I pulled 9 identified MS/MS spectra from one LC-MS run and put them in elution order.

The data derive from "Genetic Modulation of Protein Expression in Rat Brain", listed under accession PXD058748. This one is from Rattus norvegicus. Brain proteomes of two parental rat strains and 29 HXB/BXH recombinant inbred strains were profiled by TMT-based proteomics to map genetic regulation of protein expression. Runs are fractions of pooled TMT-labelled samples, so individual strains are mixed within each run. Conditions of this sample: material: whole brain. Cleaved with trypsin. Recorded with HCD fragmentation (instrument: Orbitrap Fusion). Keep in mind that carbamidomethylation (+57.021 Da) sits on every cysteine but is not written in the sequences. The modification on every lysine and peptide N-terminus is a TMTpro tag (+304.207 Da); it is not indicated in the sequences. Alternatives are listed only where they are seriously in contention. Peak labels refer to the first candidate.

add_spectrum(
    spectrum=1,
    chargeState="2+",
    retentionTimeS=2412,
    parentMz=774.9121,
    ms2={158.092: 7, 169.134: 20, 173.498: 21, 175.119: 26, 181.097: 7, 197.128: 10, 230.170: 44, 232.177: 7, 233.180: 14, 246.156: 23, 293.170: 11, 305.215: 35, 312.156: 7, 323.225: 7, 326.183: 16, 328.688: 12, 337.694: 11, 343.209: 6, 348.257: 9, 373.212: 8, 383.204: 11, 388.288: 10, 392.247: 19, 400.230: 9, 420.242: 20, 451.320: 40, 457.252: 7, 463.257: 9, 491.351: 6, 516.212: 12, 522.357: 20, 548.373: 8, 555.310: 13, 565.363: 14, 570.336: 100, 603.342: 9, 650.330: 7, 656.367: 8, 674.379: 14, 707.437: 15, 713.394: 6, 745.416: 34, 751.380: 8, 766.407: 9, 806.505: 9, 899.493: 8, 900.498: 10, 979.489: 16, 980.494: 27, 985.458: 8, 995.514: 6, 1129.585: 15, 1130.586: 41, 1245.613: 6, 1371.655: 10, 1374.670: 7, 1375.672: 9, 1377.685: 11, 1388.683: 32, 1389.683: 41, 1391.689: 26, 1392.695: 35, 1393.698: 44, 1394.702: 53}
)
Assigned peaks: 158.092 -> y1-NH3 | 175.119 -> y1 | 246.156 -> y2 | 305.215 -> whole tag | 326.183 -> y3-NH3 | 343.209 -> y3 | 383.204 -> y4-NH3 | 392.247 -> a1 | 400.230 -> y4 | 420.242 -> b1 | 457.252 -> y5 | 570.336 -> y6 | 650.330 -> b3 | 751.380 -> b4 | 766.407 -> precursor-NH3++ | 899.493 -> y9 | 979.489 -> b6 | 1129.585 -> y11
Top hit: DTETLDLGGPAR - 0.99
Elemental formula: C59[13C]7H110N16[15N]2O24
Error: -1.3 ppm
Share of listed intensity explained: 30%
Observed mass: 1547.810 Da

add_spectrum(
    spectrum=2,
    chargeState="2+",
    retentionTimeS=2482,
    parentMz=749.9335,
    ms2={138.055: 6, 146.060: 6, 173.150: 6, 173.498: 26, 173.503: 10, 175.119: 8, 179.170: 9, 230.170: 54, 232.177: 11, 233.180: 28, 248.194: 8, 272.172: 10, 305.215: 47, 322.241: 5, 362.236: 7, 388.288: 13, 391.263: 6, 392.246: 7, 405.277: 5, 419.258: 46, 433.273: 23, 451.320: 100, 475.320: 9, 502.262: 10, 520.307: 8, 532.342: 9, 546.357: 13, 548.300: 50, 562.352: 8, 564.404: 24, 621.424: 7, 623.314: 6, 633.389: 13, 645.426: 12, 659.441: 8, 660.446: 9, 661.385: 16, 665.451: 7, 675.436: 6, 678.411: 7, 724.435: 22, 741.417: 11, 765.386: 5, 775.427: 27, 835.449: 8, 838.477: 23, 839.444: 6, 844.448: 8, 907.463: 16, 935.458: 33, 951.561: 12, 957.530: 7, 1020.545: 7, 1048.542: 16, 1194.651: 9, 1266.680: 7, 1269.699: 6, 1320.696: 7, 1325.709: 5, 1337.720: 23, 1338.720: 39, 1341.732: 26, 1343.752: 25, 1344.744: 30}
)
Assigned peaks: 305.215 -> whole tag | 391.263 -> a1 | 419.258 -> b1 | 451.320 -> y1 | 520.307 -> a2 | 548.300 -> b2 | 564.404 -> y2 | 633.389 -> a3 | 661.385 -> b3 | 724.435 -> y3 | 741.417 -> precursor-NH3++ | 775.427 -> b4 | 838.477 -> y4 | 907.463 -> a5 | 935.458 -> b5 | 951.561 -> y5 | 1020.545 -> a6 | 1048.542 -> b6
Top hit: NELNCIK - 0.99
Elemental formula: C52[13C]14H113N13[15N]4O19S
Error: +3.6 ppm
Share of listed intensity explained: 46%
Observed mass: 1497.852 Da

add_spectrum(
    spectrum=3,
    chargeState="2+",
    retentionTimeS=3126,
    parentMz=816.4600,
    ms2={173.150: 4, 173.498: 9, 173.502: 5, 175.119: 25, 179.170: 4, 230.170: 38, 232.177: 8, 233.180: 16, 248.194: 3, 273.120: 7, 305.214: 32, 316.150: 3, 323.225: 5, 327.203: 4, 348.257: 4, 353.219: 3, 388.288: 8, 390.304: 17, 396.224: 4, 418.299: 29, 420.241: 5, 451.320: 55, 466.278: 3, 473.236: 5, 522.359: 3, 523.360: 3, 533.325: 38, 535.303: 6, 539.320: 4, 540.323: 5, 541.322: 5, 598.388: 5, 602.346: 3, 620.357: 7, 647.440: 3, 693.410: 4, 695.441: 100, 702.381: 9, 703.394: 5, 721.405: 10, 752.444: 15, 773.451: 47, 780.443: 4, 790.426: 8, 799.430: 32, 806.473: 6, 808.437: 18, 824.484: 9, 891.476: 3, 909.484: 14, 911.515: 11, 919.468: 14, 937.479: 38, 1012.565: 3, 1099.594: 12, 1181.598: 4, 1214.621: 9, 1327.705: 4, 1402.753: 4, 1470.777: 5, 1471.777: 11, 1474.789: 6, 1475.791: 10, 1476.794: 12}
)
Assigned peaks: 305.214 -> whole tag | 390.304 -> a1 | 418.299 -> b1 | 451.320 -> y1 | 533.325 -> b2 | 598.388 -> y2 | 602.346 -> b3-H2O | 620.357 -> b3 | 693.410 -> a4 | 695.441 -> y3 | 703.394 -> b4-H2O | 721.405 -> b4 | 780.443 -> a5 | 790.426 -> b5-H2O | 806.473 -> y4-H2O | 808.437 -> b5 | 824.484 -> y4 | 909.484 -> a6 | 911.515 -> y5 | 919.468 -> b6-H2O | 937.479 -> b6 | 1012.565 -> y6 | 1099.594 -> y7 | 1181.598 -> b8 | 1214.621 -> y8
Top hit: LDSTSEPFK - 0.99
Elemental formula: C61[13C]14H120N12[15N]4O23
Error: -0.5 ppm
Share of listed intensity explained: 57%
Observed mass: 1630.905 Da

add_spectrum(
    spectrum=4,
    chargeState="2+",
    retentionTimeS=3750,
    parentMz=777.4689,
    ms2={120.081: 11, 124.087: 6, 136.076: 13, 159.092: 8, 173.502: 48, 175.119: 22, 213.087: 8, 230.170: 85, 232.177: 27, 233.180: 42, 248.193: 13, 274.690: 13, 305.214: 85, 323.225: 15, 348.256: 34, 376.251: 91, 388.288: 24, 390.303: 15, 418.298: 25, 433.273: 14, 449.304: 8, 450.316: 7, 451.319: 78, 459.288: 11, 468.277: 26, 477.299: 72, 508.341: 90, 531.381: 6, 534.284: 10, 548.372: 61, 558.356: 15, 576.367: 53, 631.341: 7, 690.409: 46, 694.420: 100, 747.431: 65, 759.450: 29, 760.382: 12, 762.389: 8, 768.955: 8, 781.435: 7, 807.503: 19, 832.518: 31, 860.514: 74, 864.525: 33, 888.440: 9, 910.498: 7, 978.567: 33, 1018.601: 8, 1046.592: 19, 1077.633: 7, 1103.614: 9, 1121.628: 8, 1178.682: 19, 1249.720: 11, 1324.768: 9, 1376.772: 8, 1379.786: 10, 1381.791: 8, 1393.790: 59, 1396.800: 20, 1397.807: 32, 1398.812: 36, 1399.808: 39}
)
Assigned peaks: 159.092 -> immonium W | 305.214 -> whole tag | 348.256 -> a1 | 376.251 -> b1 | 449.304 -> a2 | 451.319 -> y1 | 459.288 -> b2-H2O | 477.299 -> b2 | 508.341 -> y2 | 548.372 -> a3 | 558.356 -> b3-H2O | 576.367 -> b3 | 690.409 -> b4 | 694.420 -> y3 | 747.431 -> b5 | 768.955 -> precursor-NH3++ | 807.503 -> y4 | 832.518 -> a6 | 860.514 -> b6 | 864.525 -> y5 | 978.567 -> y6 | 1018.601 -> a7 | 1046.592 -> b7 | 1077.633 -> y7 | 1103.614 -> b8 | 1178.682 -> y8
Top hit: ATVNGLWGK - 0.99
Elemental formula: C59[13C]14H118N14[15N]4O18
Error: +0.6 ppm
Share of listed intensity explained: 59%
Observed mass: 1552.923 Da

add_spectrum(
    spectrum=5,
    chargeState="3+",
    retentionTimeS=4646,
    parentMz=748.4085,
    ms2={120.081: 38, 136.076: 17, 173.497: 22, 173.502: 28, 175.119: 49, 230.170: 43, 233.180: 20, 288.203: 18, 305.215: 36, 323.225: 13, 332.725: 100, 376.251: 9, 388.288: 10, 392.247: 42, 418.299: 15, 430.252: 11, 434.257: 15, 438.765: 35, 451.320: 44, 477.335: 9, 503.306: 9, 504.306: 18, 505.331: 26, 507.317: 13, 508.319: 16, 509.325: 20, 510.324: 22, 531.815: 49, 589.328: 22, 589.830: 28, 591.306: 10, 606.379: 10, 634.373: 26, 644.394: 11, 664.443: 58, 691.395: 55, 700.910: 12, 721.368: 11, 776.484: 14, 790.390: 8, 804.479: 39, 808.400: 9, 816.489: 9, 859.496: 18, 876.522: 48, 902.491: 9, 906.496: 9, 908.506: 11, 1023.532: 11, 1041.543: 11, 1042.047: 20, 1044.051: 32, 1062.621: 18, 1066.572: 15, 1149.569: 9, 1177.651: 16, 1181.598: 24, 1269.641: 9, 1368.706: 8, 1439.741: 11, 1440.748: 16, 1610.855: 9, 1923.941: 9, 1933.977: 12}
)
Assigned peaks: 120.081 -> immonium F | 175.119 -> y1 | 305.215 -> whole tag | 332.725 -> y3++ | 392.247 -> b1 | 430.252 -> y5-NH3++ | 438.765 -> y5++ | 477.335 -> a2 | 505.331 -> b2 | 531.815 -> y7++ | 589.328 -> y8++ | 589.830 -> y8++ 13C | 606.379 -> a3 | 634.373 -> b3 | 664.443 -> y3 | 691.395 -> b4 | 776.484 -> a5 | 804.479 -> b5 | 859.496 -> y5-NH3 | 876.522 -> y5 | 1062.621 -> y7 | 1066.572 -> b7 | 1177.651 -> y8 | 1181.598 -> b8 | 1439.741 -> y10 | 1440.748 -> y10 13C
Top hit: SLEGIFDDSVPDGKR - 0.99
Elemental formula: C86[13C]14H161N21[15N]4O32
Error: -2.4 ppm
Share of listed intensity explained: 59%
Observed mass: 2242.204 Da

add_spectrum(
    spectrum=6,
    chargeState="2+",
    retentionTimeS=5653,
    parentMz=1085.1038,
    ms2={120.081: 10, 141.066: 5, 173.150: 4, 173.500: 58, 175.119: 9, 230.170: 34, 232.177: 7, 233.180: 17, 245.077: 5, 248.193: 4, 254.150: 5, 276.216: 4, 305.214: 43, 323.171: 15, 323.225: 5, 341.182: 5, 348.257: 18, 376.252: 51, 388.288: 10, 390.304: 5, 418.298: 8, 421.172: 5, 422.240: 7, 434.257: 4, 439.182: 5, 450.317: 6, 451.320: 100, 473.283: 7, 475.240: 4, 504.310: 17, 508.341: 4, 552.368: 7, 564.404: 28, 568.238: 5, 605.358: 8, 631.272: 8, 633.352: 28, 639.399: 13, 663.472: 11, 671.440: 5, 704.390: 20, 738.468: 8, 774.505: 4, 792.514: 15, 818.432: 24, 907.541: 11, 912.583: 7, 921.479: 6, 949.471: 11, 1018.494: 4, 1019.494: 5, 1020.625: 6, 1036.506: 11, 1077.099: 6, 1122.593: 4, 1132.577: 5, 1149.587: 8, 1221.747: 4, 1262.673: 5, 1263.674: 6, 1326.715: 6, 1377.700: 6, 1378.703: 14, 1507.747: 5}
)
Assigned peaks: 245.077 -> internal-DE | 305.214 -> whole tag | 348.257 -> a1 | 376.252 -> b1 | 451.320 -> y1 | 504.310 -> b2 | 564.404 -> y2 | 605.358 -> a3 | 633.352 -> b3 | 663.472 -> y3 | 704.390 -> b4 | 774.505 -> y4-H2O | 792.514 -> y4 | 818.432 -> b5 | 907.541 -> y5 | 921.479 -> a6 | 949.471 -> b6 | 1018.494 -> b7-H2O | 1020.625 -> y6 | 1036.506 -> b7 | 1149.587 -> b8 | 1262.673 -> b9 | 1263.674 -> b9 13C | 1377.700 -> b10
Top hit: AQEANMSLLDEVLK - 0.99
Elemental formula: C82[13C]14H163N19[15N]4O30S
Error: -3.6 ppm
Share of listed intensity explained: 56%
Observed mass: 2168.193 Da

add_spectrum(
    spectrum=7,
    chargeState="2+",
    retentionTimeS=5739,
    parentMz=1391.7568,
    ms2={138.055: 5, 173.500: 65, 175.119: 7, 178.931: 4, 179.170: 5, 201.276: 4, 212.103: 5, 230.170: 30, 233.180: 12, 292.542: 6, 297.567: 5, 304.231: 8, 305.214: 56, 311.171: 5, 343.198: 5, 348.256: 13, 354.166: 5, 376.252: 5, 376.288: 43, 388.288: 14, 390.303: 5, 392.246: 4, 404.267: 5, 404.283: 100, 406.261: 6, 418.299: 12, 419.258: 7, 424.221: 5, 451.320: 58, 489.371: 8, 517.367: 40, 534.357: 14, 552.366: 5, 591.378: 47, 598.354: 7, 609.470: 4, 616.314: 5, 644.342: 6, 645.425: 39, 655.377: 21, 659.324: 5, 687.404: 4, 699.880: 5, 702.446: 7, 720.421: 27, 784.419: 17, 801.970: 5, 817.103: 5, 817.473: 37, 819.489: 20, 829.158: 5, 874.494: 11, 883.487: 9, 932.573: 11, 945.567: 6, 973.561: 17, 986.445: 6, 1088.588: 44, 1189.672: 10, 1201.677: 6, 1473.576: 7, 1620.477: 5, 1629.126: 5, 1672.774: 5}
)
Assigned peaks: 305.214 -> whole tag | 343.198 -> internal-TLQ | 376.288 -> a1 | 404.283 -> b1 | 451.320 -> y1 | 489.371 -> a2 | 517.367 -> b2 | 534.357 -> y2-CH4SO | 591.378 -> y3-CH4SO | 598.354 -> y2 | 645.425 -> b3 | 655.377 -> y3 | 702.446 -> b4 | 720.421 -> y4-CH4SO | 784.419 -> y4 | 817.473 -> b5 | 819.489 -> y5-CH4SO | 874.494 -> b6 | 883.487 -> y5 | 932.573 -> y6-CH4SO | 945.567 -> a7 | 973.561 -> b7 | 1088.588 -> b8 | 1189.672 -> y8-CH4SO | 1201.677 -> b9
Top hit: VIQGDGVDINTLQEIVEGM(+15.99)K - 0.99
Elemental formula: C108[13C]14H206N26[15N]4O40S
Error: -3.2 ppm
Share of listed intensity explained: 67%
Observed mass: 2781.499 Da

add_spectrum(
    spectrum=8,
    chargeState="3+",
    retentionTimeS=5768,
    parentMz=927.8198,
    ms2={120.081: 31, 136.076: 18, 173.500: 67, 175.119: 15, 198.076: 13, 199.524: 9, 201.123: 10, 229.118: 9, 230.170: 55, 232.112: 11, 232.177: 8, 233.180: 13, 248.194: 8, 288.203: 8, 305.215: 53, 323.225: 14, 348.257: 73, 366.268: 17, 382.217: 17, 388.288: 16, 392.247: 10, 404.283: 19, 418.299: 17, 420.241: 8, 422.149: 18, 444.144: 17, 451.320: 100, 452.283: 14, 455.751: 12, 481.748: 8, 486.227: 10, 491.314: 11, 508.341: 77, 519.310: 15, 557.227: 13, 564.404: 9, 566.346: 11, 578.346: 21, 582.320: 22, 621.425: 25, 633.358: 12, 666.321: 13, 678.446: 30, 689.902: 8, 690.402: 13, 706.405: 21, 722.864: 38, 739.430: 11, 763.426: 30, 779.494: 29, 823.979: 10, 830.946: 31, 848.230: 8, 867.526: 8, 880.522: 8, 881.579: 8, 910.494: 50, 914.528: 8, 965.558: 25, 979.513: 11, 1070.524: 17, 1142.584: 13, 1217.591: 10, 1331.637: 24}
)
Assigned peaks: 120.081 -> immonium F | 305.215 -> whole tag | 392.247 -> b1 | 422.149 -> internal-CFN | 451.320 -> y1 | 491.314 -> b2 | 508.341 -> y2 | 578.346 -> b3 | 621.425 -> y3 | 678.446 -> y4 | 706.405 -> b4 | 763.426 -> b5 | 779.494 -> y5 | 910.494 -> b6 | 965.558 -> y7 | 1070.524 -> b7 | 1217.591 -> b8 | 1331.637 -> b9
Top hit: SVSQGFCFNILCVGETGLGK - 0.99
Elemental formula: C110[13C]14H199N27[15N]4O36S2
Error: -4.0 ppm
Share of listed intensity explained: 44%
Observed mass: 2780.438 Da

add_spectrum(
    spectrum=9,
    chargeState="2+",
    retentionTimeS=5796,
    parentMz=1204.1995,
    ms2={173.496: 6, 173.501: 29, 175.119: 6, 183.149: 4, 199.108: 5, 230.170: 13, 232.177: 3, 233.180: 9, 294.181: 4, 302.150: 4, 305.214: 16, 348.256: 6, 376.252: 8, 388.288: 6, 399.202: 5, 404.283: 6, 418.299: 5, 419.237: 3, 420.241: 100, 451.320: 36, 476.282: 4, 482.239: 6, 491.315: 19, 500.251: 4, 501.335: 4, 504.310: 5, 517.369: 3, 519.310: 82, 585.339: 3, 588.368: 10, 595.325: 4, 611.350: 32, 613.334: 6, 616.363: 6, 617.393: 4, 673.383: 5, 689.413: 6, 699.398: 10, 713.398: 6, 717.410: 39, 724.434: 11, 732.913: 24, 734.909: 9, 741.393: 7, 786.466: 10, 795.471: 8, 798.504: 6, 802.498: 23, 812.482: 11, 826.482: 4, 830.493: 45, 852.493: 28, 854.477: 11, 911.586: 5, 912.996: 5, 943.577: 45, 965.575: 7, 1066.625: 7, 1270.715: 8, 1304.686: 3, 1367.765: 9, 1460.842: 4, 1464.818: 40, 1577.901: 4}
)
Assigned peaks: 199.108 -> internal-PT | 302.150 -> internal-PGF | 305.214 -> whole tag | 399.202 -> internal-PPGF | 420.241 -> b1 | 451.320 -> y1 | 491.315 -> a2 | 500.251 -> internal-PPGFT | 519.310 -> b2 | 588.368 -> a3 | 611.350 -> y2 | 613.334 -> internal-PPGFTI | 616.363 -> b3 | 689.413 -> a4 | 699.398 -> b4-H2O | 717.410 -> b4 | 724.434 -> y3 | 732.913 -> y11++ | 795.471 -> y4 | 802.498 -> a5 | 812.482 -> b5-H2O | 830.493 -> b5 | 852.493 -> y5 | 943.577 -> b6 | 965.575 -> y6 | 1066.625 -> y7 | 1270.715 -> y9 | 1367.765 -> y10 | 1464.818 -> y11 | 1577.901 -> y12
Top hit: DVPTILPPGFTIGAICK - 0.99
Elemental formula: C99[13C]14H185N21[15N]4O29S
Error: +0.1 ppm
Share of listed intensity explained: 75%
Observed mass: 2406.384 Da